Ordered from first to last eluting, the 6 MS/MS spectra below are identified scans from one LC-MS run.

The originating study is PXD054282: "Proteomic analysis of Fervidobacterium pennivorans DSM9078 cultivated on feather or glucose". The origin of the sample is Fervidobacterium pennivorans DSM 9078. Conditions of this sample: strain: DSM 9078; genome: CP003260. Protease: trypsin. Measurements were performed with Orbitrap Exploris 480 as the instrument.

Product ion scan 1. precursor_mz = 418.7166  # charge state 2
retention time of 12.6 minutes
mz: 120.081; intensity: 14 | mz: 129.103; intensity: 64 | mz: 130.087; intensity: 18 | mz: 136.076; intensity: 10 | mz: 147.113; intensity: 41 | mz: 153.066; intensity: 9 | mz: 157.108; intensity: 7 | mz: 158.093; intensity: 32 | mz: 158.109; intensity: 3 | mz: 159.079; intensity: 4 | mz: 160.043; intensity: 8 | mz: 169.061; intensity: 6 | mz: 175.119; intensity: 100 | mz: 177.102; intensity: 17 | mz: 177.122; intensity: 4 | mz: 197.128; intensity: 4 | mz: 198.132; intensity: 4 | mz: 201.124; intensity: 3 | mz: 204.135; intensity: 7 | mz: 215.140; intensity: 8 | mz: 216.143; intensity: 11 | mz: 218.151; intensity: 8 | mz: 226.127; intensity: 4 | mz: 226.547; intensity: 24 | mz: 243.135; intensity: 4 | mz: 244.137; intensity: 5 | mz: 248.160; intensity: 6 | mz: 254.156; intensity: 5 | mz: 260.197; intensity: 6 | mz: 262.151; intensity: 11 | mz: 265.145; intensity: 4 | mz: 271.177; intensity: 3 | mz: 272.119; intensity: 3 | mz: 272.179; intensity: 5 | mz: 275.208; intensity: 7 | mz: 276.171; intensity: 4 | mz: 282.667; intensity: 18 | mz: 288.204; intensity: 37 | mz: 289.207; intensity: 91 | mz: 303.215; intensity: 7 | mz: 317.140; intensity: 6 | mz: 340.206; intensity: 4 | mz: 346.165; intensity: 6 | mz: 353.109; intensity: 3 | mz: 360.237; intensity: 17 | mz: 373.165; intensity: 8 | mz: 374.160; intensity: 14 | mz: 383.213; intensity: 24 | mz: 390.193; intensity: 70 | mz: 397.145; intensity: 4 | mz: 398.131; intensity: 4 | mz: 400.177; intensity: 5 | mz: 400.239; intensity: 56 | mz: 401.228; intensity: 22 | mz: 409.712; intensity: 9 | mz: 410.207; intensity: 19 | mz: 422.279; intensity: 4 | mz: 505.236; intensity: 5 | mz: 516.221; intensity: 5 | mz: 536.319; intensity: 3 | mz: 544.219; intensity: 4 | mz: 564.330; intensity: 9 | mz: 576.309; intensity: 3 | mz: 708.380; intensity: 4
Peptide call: QGDNFKK - fairly high
Modified residues: none
Monoisotopic mass: 835.4188 Da
Matched intensity: 25%
Bonds covered: 5 of 6
Precursor neutral mass: 835.419 Da
Fragment annotation: [(120.081, "immonium F"), (129.103, "y1-H2O"), (130.087, "y1-NH3"), (147.113, "y1"), (158.093, "a2"), (169.061, "b2-NH3"), (275.208, "y2"), (397.145, "b4-H2O"), (398.131, "b4-NH3"), (409.712, "p-H2O++"), (410.207, "p-NH3++"), (422.279, "y3"), (536.319, "y4"), (544.219, "b5-H2O"), (708.380, "y6")]

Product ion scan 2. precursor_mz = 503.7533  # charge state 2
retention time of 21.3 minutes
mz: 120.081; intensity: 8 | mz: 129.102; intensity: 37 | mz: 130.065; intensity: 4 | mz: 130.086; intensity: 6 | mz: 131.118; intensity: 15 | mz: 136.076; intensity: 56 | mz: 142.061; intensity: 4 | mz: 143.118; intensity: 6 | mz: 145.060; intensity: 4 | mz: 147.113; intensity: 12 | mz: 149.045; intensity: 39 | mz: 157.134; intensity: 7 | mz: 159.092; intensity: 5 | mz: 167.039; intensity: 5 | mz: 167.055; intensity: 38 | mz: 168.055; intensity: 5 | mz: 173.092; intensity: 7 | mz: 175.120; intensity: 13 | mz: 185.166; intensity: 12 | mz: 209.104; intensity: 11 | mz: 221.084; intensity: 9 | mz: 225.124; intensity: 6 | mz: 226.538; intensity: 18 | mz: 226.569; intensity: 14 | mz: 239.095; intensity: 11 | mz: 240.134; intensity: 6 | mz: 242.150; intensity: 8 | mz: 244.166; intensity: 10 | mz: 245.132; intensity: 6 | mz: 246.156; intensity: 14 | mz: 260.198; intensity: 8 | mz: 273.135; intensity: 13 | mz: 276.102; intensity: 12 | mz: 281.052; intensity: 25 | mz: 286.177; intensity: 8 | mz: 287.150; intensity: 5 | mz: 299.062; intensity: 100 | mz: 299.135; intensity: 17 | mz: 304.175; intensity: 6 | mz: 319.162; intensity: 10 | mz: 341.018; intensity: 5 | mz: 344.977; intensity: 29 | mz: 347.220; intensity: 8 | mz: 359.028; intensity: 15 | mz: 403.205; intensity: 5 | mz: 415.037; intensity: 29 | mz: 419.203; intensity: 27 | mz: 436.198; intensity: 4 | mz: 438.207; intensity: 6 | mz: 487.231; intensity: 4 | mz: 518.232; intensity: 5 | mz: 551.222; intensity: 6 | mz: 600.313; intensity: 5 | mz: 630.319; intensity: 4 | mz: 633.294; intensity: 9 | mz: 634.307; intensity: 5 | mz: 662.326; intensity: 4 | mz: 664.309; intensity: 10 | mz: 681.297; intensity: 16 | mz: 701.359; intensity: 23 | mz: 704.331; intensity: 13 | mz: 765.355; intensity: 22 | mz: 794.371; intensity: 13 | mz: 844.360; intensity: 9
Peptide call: IQTLDM(ox)NR - fairly high
Modified residues: oxidation on M6
Monoisotopic mass: 1005.4913 Da
Matched intensity: 12%
Bonds covered: 5 of 7
Precursor neutral mass: 1005.492 Da
Fragment annotation: [(175.120, "y1"), (225.124, "b2-NH3"), (242.150, "b2"), (436.198, "y3"), (438.207, "y7-H2O++"), (551.222, "y4"), (600.313, "y5-CH4SO"), (664.309, "y5"), (701.359, "y6-CH4SO"), (765.355, "y6")]
Likely also present: YYYDNNR, 2+, precursor 504.21. Ions: y3 403.205, y4 518.232, y5 681.297, y6 844.360

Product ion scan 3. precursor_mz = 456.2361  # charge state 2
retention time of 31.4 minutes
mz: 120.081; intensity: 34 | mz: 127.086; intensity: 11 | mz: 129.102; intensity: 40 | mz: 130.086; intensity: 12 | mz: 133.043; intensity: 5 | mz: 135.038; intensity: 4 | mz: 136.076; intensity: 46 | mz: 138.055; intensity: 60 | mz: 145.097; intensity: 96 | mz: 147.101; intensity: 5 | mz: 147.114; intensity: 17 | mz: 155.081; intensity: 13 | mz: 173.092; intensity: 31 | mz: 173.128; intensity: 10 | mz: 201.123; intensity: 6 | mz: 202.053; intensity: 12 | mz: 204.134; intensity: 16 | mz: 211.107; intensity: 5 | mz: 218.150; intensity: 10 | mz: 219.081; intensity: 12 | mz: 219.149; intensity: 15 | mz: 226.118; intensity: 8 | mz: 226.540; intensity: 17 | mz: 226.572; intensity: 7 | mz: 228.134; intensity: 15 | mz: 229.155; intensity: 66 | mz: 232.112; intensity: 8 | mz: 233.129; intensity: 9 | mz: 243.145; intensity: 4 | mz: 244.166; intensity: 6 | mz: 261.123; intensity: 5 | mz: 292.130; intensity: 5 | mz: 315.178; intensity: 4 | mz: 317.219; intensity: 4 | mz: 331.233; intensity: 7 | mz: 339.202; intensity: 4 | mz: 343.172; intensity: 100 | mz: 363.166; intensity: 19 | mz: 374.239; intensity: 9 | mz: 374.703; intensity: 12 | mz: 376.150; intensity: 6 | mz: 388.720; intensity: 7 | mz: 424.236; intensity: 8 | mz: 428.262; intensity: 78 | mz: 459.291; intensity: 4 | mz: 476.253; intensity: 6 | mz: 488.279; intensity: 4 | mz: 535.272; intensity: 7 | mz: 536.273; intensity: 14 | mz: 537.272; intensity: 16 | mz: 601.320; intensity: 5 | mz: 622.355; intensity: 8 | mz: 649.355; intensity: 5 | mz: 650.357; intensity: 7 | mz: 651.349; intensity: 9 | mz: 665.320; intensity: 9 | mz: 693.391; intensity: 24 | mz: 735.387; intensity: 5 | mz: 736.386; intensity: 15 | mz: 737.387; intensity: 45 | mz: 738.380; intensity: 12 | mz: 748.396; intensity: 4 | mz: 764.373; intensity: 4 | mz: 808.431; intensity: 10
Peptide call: AM(ox)AYQIAK - fairly high
Modified residues: oxidation on M2
Monoisotopic mass: 910.4582 Da
Matched intensity: 20%
Bonds covered: 6 of 7
Precursor neutral mass: 910.458 Da
Fragment annotation: [(129.102, "y1-H2O"), (130.086, "y1-NH3"), (136.076, "immonium Y"), (147.114, "y1"), (155.081, "b2-CH4SO"), (201.123, "y2-NH3"), (218.150, "y2"), (219.081, "b2"), (226.118, "b3-CH4SO"), (331.233, "y3"), (424.236, "p-CH4SO++"), (459.291, "y4"), (622.355, "y5"), (693.391, "y6")]

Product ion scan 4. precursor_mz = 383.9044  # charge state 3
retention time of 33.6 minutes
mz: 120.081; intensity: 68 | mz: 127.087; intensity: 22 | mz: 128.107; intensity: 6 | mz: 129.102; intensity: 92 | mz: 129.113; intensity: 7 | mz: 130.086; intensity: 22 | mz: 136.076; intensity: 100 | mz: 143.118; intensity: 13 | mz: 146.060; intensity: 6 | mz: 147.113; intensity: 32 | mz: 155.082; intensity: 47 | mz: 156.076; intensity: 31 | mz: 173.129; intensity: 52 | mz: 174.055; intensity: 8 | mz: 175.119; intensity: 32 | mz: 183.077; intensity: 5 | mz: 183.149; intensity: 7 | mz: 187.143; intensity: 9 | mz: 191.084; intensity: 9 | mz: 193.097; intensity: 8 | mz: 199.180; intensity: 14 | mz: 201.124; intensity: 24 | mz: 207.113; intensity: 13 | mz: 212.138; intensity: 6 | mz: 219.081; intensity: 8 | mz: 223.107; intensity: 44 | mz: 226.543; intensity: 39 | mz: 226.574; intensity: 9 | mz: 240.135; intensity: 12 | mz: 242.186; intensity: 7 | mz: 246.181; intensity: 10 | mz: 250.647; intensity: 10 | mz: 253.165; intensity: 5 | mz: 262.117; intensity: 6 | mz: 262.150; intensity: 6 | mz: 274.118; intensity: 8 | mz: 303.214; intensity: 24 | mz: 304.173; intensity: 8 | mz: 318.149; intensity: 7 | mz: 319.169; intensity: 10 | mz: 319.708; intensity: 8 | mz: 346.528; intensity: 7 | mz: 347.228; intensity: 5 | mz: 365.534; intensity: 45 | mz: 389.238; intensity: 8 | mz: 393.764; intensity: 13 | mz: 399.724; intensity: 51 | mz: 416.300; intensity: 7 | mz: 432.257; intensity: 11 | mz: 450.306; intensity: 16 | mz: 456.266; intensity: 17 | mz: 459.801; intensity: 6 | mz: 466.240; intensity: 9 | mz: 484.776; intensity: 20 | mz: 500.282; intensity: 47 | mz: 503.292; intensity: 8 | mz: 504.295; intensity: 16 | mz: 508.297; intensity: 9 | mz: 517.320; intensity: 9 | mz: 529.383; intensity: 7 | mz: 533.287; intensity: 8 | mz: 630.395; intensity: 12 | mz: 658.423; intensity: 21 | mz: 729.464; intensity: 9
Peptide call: SYLKELIKR - high
Modified residues: none
Monoisotopic mass: 1148.6917 Da
Matched intensity: 22%
Bonds covered: 7 of 8
Precursor neutral mass: 1148.691 Da
Fragment annotation: [(129.113, "immonium R"), (136.076, "immonium Y"), (175.119, "y1"), (223.107, "a2"), (303.214, "y2"), (393.764, "y6++"), (416.300, "y3"), (450.306, "y7++"), (529.383, "y4"), (658.423, "y5")]

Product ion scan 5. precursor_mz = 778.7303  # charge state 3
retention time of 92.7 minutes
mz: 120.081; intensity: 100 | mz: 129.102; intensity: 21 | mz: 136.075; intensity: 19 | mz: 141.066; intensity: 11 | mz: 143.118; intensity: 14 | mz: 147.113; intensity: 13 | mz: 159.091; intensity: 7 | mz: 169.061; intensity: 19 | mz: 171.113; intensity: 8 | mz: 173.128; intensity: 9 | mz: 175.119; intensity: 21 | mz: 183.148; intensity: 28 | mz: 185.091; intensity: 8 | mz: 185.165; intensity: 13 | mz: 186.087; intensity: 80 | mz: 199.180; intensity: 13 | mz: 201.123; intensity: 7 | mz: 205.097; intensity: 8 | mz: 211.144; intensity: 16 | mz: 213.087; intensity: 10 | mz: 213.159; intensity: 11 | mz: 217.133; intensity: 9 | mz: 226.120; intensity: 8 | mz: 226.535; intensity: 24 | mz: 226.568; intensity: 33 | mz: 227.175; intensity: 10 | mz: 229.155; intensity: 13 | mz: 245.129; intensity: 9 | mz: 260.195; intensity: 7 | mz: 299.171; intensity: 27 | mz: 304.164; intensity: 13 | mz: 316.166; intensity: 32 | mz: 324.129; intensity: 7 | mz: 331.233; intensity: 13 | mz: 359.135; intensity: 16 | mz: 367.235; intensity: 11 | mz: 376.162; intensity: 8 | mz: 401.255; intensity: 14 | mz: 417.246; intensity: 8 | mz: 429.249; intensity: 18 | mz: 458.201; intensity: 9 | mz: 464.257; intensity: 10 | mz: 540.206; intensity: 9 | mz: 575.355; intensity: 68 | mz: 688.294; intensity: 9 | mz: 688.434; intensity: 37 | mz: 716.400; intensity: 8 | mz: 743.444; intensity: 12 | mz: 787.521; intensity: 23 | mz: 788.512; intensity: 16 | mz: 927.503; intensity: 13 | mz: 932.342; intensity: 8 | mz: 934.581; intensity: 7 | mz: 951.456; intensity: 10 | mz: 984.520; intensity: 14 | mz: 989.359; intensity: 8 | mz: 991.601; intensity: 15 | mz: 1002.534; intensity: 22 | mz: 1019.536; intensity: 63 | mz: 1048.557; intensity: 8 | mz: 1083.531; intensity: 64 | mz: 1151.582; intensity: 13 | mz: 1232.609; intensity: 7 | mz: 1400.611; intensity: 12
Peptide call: ANLIGEHTDYNDGFVLPFAIK - high
Modified residues: none
Monoisotopic mass: 2333.1692 Da
Matched intensity: 46%
Bonds covered: 11 of 20
Precursor neutral mass: 2333.169 Da
Fragment annotation: [(120.081, "immonium F"), (129.102, "y1-H2O"), (136.075, "immonium Y"), (147.113, "y1"), (169.061, "b2-NH3"), (186.087, "b2"), (260.195, "y2"), (299.171, "b3"), (304.164, "GFV internal"), (316.166, "PFA internal"), (324.129, "GEH internal"), (331.233, "y3"), (417.246, "GFVL internal"), (429.249, "LPFA internal"), (575.355, "y5"), (688.434, "y6"), (787.521, "y7"), (934.581, "y8"), (951.456, "b9"), (991.601, "y9"), (1400.611, "b13")]

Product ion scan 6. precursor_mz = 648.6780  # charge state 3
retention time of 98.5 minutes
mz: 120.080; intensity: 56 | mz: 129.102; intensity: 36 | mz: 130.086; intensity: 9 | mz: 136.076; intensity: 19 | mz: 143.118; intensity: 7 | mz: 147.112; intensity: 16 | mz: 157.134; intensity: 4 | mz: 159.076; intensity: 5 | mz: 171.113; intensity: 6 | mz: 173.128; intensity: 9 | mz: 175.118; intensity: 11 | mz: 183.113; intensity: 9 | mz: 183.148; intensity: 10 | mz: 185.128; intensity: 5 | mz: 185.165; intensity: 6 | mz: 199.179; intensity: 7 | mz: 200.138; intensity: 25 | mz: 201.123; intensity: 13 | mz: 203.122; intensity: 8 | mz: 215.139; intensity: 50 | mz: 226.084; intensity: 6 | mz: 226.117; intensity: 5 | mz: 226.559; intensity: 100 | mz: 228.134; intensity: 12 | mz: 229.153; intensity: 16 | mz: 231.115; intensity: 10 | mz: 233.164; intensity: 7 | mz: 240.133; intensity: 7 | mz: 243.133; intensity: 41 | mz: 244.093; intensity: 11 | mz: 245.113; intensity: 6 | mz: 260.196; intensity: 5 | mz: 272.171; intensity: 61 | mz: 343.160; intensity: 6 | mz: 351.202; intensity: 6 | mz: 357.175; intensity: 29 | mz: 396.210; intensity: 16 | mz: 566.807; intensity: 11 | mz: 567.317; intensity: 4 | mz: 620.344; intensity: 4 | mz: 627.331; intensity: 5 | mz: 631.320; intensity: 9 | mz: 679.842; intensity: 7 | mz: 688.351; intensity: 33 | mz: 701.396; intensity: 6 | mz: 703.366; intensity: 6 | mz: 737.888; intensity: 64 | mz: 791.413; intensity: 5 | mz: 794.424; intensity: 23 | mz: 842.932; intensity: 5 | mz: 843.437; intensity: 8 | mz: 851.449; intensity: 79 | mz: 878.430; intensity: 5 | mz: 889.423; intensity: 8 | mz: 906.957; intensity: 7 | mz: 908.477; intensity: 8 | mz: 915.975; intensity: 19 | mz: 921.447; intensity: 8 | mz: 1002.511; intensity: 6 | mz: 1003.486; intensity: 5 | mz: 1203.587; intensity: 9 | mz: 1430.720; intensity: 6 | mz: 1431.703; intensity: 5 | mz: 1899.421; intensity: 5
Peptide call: LENIVNEILDFSREPR - high
Modified residues: none
Monoisotopic mass: 1943.0112 Da
Matched intensity: 59%
Bonds covered: 9 of 15
Precursor neutral mass: 1943.012 Da
Fragment annotation: [(120.080, "immonium F"), (175.118, "y1"), (200.138, "NI-CO internal"), (215.139, "a2"), (226.084, "EN-H2O internal"), (228.134, "NI internal"), (243.133, "b2"), (244.093, "EN internal"), (272.171, "y2"), (343.160, "VNE internal"), (357.175, "b3"), (396.210, "y6++"), (566.807, "y9++"), (679.842, "y11-NH3++"), (688.351, "y11++"), (737.888, "y12++"), (791.413, "y6"), (794.424, "y13++"), (842.932, "y14-NH3++"), (843.437, "y14-NH3++ isotope"), (851.449, "y14++"), (889.423, "y7-NH3"), (906.957, "y15-H2O++"), (908.477, "b8-NH3"), (915.975, "y15++")]